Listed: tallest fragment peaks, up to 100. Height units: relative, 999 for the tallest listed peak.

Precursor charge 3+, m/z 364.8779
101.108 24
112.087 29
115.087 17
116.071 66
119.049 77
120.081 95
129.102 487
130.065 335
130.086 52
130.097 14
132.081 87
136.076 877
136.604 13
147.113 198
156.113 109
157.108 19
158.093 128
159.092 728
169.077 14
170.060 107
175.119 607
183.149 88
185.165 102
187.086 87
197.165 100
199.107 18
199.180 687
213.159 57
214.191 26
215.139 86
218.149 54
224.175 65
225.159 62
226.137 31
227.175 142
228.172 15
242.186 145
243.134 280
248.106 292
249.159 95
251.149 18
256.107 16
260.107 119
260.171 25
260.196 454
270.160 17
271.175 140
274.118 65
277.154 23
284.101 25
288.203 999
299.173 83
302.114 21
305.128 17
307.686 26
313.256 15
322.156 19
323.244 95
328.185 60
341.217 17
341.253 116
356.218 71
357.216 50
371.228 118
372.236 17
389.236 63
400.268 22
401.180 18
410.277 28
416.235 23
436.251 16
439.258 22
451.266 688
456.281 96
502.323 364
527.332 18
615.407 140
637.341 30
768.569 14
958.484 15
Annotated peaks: 175.119 = y1 +R; 288.203 = y2 +L; 451.266 = y3 +Y; 226.137 = y3++; 637.341 = y4 +W; 242.186 = b2 +KL; 341.253 = b3 +V; 456.281 = b4 +D; 157.108 = y1-H2O; 158.093 = y1-NH3; 271.175 = y2-NH3; 224.175 = b2-H2O; 225.159 = b2-NH3; 323.244 = b3-H2O; 439.258 = b4-NH3; 101.108 = a1; 214.191 = a2; 313.256 = a3; 185.165 = int(LV-CO); 213.159 = int(LV); 249.159 = int(YL-CO); 274.118 = int(DW-CO); 277.154 = int(YL); 302.114 = int(DW); 328.185 = int(LVD); 401.180 = int(VDW); 112.087 = Imm-R-NH3; 136.076 = Imm-Y; 159.092 = Imm-W
Interpretation: KLVDWYLR
Match confidence: 99%
Calculated monoisotopic mass: 1091.6128 Da; Mass error: -0.8 ppm; Bonds covered: 6 of 7; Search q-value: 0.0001

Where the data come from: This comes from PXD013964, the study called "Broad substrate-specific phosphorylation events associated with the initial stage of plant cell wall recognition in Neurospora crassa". This one is from Neurospora crassa. Conditions of this sample: strain: FGSC 2489; genotype: wild type; medium: Vogel's salts, pre-grown on 2% sucrose; treatment: glucomannodextrins; dose: 2 mM; time: 2 minute. The digest was prepared with trypsin. Analysis was carried out on Q Exactive.